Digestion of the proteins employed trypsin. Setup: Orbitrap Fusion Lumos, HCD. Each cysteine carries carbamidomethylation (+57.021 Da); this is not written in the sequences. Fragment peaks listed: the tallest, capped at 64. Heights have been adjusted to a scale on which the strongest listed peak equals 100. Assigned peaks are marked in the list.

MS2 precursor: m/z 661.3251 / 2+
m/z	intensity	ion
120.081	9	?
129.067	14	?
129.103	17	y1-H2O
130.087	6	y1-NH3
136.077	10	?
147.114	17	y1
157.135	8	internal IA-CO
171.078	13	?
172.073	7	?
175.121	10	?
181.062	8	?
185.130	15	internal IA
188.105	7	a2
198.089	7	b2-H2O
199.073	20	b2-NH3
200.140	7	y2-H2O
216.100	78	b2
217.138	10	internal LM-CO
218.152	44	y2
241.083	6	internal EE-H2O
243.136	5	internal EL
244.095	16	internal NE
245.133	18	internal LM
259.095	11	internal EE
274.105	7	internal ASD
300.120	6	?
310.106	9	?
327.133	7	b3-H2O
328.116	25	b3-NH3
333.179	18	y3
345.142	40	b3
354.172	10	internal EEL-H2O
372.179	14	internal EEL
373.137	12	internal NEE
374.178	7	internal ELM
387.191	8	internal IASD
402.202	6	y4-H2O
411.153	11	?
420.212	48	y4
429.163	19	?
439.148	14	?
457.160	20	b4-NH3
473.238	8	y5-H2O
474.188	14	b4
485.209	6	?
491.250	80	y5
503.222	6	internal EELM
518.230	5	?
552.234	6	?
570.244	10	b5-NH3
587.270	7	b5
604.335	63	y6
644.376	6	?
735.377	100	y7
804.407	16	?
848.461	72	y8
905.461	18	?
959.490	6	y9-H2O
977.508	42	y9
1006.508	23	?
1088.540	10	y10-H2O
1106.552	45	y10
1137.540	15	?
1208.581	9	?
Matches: {"TNEELMIASDAK": "99%"}
Chemical formula: C54H92N14O22S | Theoretical neutral mass: 1320.6231 Da | Precursor mass error: +9.5 ppm | Explained intensity: 81% | Backbone bonds with an ion: 10 of 11 | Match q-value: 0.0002 | Observed mass: 1320.636 Da